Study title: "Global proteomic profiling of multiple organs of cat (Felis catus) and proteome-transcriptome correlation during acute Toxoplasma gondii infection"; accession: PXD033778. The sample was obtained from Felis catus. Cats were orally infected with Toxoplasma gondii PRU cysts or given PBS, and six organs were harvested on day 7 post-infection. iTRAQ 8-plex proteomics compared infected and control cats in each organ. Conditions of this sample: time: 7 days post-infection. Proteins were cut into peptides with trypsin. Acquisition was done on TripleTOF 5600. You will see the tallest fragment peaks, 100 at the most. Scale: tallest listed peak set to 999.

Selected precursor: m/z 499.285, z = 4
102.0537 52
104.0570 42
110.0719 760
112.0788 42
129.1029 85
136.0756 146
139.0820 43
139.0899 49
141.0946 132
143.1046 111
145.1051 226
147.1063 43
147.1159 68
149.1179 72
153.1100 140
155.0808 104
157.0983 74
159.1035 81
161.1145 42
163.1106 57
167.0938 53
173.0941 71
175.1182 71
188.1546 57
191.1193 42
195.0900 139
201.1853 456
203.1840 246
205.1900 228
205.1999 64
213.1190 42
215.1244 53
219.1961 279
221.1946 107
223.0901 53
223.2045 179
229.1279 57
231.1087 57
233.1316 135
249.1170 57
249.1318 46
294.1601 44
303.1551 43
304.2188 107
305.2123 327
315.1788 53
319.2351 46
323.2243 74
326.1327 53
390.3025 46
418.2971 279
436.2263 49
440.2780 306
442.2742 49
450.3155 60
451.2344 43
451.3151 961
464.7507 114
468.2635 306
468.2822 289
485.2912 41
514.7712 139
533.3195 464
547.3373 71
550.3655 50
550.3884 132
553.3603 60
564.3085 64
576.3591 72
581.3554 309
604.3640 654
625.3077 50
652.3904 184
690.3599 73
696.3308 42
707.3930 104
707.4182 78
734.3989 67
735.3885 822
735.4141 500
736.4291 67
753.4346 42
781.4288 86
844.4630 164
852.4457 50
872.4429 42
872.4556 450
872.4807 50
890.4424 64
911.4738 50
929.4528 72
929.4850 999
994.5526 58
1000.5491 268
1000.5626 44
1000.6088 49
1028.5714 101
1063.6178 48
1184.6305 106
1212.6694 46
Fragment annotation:
451.3151 y1+ +K(itraq8)
550.3884 y2+ +V
418.2971 b1+ +(itraq8)-I
533.3195 b2+ +D
604.3640 b3+ +A
735.3885 b4+ +M
872.4556 b5+ +H
929.4850 b6+ +G
514.7712 b7++ +V
564.3085 b8++ +V
1184.6305 b9+ +G
911.4738 b6-H2O+
390.3025 a1+
576.3591 a3+
844.4630 a5+
155.0808 int. GP
110.0719 immonium H
136.0756 immonium Y
305.2123 intact tag
Candidate sequences:
* (itraq8)-IDAMHGVVGPYVK(itraq8) [confident, 99%]
Molecular formula: C77[13C]14H148N22[15N]2O23S
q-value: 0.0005
Stretches of unproven order: P10-Y11